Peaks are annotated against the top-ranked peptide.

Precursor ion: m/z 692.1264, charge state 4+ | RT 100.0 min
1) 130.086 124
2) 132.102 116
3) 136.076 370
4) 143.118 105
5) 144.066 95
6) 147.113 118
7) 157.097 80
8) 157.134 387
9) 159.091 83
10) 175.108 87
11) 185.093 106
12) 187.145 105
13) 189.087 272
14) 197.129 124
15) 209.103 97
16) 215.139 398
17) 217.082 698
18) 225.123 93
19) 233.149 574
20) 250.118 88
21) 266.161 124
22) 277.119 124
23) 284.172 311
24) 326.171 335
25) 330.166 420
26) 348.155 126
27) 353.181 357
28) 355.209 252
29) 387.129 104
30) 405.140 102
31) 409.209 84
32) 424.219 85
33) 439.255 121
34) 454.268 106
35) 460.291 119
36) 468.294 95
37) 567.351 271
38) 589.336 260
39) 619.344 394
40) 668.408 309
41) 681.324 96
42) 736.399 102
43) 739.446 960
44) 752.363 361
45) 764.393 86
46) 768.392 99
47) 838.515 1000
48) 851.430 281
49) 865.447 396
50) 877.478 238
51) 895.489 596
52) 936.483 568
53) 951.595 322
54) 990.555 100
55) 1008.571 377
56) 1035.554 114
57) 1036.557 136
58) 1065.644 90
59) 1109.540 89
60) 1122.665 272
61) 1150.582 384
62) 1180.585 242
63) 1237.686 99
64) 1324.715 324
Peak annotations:
| m/z | ion |
|---|---|
| 147.113 | y1 |
| 284.172 | y2 |
| 355.209 | y3 |
| 468.294 | y4 |
| 668.408 | y6 |
| 739.446 | y7 |
| 838.515 | y8 |
| 951.595 | y9 |
| 1065.644 | y10 |
| 1122.665 | y11 |
| 1237.686 | y12 |
| 619.344 | y12²⁺ |
| 1324.715 | y13 |
| 895.489 | b8 |
| 1008.571 | b9 |
| 130.086 | y1-NH3 |
| 266.161 | y2-H2O |
| 225.123 | b2-H2O |
| 353.181 | b3-H2O |
| 424.219 | b4-H2O |
| 764.393 | b7-H2O |
| 877.478 | b8-H2O |
| 990.555 | b9-H2O |
| 215.139 | a2 |
| 157.097 | internal VG |
| 209.103 | internal AH |
| 326.171 | internal PDL |
| 439.255 | internal PDLI |
| 454.268 | internal KPDL |
| 136.076 | Y immonium |
Matches:
- ELQAKPDLIVGNYSDGNIVASLLAHK (near certain)
PTMs: none | Elemental formula: C123H201N33O39 | Calculated mass: 2764.4759 Da | Precursor mass error: +0.2 ppm | Share of listed intensity explained: 53% | Bond coverage: 14 of 25 | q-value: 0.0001 | From protein: Sucrose synthase (KK1_037434, A0A151RF97) | Species: Cajanus cajan | Observed mass: 2764.476 Da
Likely interfering peptide: AIKFEFEAVDTI (2+), giving y1 132.102, y2 233.149, b4 460.291, b5 589.336, b6 736.399, b7 865.447, b8 936.483, b9 1035.554, b10 1150.582

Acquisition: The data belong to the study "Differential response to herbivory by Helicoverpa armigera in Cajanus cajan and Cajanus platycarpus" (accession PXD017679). The material is from Cajanus cajan. Digestion of the proteins employed trypsin. The instrument in this experiment was Q Exactive HF.